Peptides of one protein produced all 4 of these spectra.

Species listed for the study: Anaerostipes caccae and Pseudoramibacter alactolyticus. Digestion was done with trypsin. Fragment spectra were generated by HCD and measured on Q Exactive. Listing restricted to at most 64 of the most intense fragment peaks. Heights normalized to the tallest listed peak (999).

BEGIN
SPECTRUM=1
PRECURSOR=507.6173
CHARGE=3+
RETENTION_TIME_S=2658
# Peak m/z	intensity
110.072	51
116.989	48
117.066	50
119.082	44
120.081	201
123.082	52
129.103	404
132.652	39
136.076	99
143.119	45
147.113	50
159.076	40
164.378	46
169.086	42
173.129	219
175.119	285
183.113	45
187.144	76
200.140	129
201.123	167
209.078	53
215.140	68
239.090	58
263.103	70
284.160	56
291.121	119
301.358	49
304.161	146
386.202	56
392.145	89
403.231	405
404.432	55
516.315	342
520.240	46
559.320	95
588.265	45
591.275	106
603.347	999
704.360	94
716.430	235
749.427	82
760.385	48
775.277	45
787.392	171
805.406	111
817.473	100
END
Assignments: 120.081 is imm. F; 173.129 is int. LS-CO; 175.119 is y1; 183.113 is b2-NH3; 187.144 is int. LT-CO; 200.140 is b2; 201.123 is int. LS; 215.140 is int. LT; 263.103 is int. FD; 304.161 is y2; 386.202 is y3-NH3; 392.145 is int. FDE; 403.231 is y3; 516.315 is y4; 520.240 is int. KFDE; 591.275 is b5; 603.347 is y5; 704.360 is b6; 716.430 is y6; 787.392 is b7-H2O; 805.406 is b7; 817.473 is y7
Peptide candidates:
1. AKFDELTLSLVER | 0.99

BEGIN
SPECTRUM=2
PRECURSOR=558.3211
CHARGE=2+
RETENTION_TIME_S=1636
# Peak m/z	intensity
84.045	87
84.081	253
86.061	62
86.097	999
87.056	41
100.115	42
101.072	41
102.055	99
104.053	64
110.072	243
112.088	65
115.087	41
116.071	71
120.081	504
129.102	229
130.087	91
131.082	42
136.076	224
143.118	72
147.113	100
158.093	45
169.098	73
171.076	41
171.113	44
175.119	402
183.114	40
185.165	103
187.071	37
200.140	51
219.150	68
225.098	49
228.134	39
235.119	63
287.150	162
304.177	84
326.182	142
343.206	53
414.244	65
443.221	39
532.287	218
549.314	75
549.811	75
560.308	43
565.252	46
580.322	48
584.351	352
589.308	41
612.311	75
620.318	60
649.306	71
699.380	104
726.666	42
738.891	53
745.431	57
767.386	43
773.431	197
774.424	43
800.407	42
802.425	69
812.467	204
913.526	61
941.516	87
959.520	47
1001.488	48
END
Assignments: 86.097 is imm. L/I; 112.088 is imm. R-NH3; 120.081 is imm. F; 143.118 is int. GI-CO; 158.093 is y1-NH3; 169.098 is int. AP; 171.113 is int. GI; 175.119 is y1; 287.150 is b2-NH3; 304.177 is b2; 326.182 is y3-NH3; 343.206 is y3; 414.244 is y4; 532.287 is b4; 549.314 is prec-H2O^2+; 549.811 is prec-NH3^2+; 584.351 is y6; 589.308 is b5; 699.380 is y7; 745.431 is a7; 773.431 is b7; 812.467 is y8; 913.526 is a9; 941.516 is b9
Peptide candidates:
1. FRLDGIAPAR | 0.99

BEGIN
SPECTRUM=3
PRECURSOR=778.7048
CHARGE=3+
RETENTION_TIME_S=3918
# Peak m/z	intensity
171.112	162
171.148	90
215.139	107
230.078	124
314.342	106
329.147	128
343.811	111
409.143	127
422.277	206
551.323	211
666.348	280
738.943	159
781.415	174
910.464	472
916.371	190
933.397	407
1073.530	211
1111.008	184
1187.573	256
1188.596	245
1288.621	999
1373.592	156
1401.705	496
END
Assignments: 171.112 is b2; 215.139 is int. IT; 230.078 is int. DN; 329.147 is int. DNV; 422.277 is y3; 551.323 is y4; 666.348 is y5; 910.464 is y7; 916.371 is b9-NH3; 933.397 is b9; 1073.530 is y8; 1111.008 is y19^2+; 1187.573 is y9; 1288.621 is y10; 1401.705 is y11
Peptide candidates:
1. LGGDDFDNVITNYMLDEFKK | 0.99

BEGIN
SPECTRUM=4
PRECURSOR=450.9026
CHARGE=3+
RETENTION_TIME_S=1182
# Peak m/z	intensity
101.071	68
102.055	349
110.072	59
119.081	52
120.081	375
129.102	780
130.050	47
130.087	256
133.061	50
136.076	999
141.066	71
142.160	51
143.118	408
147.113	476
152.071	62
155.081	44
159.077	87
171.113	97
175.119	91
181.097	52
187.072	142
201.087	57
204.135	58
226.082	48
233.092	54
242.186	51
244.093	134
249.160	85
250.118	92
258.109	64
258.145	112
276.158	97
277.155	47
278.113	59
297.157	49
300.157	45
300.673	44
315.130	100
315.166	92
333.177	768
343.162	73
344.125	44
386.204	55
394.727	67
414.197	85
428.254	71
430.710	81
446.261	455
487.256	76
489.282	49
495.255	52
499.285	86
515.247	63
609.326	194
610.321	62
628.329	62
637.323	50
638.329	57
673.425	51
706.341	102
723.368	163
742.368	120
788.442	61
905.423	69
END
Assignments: 102.055 is imm. E; 129.102 is y1-H2O; 130.087 is y1-NH3; 136.076 is imm. Y; 143.118 is int. LG-CO; 147.113 is y1; 159.077 is int. AD-CO; 171.113 is int. LG; 187.072 is int. AD; 201.087 is int. AE; 226.082 is int. EN-H2O; 242.186 is b2; 244.093 is int. EN; 249.160 is int. YL-CO; 250.118 is int. NY-CO; 258.109 is int. ADA; 258.145 is y2-H2O; 276.158 is y2; 277.155 is int. YL; 278.113 is int. NY; 300.157 is int. LGE; 315.130 is int. AEN; 315.166 is y3-H2O; 333.177 is y3; 386.204 is int. KADA; 428.254 is b4; 446.261 is y4; 499.285 is b5; 609.326 is y5; 610.321 is b6-H2O; 628.329 is b6; 706.341 is y6-NH3; 723.368 is y6; 742.368 is b7; 905.423 is b8
Peptide candidates:
1. LKADAENYLGEK | 0.99

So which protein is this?
Chaperone protein DnaK (dnaK, B0ME07, Anaerostipes caccae).

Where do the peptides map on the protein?
LKADAENYLGEK (99-110), LGGDDFDNVITNYMLDEFKK (198-217), AKFDELTLSLVER (274-286), FRLDGIAPAR (430-439).

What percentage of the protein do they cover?
That is 55 of 619 residues, so 9%.